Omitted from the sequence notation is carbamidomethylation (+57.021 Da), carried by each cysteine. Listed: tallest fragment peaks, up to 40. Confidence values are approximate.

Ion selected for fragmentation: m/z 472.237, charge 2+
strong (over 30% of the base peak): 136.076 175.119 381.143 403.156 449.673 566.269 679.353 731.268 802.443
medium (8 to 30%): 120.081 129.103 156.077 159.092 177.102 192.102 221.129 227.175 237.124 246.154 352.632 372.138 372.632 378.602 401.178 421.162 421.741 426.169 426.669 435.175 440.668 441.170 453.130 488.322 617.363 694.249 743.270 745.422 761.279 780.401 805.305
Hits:
1. YTIYNNR: 98%
Calculated monoisotopic mass: 942.4559 Da; Matched intensity: 23%; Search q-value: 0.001; Stretches of unproven order: Y4-N6
Peak annotations: 136.076 immonium Y; 175.119 y1+; 237.124 a2+; 566.269 y4+; 679.353 y5+; 780.401 y6+

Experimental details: In terms of species, the sample is from Moorella thermoacetica ATCC 39073. Proteins extracted with 1% SDS and 8 M urea, sonicated, trypsin digested, C18 spin column cleanup; EASY-nano-LC 1200 coupled to Orbitrap Fusion Lumos, DDA, label-free. Recorded for this sample: strain: ATCC 39073. Proteins were subjected to digestion with trypsin. The instrument in this experiment was Orbitrap Fusion Lumos; ions were fragmented by HCD.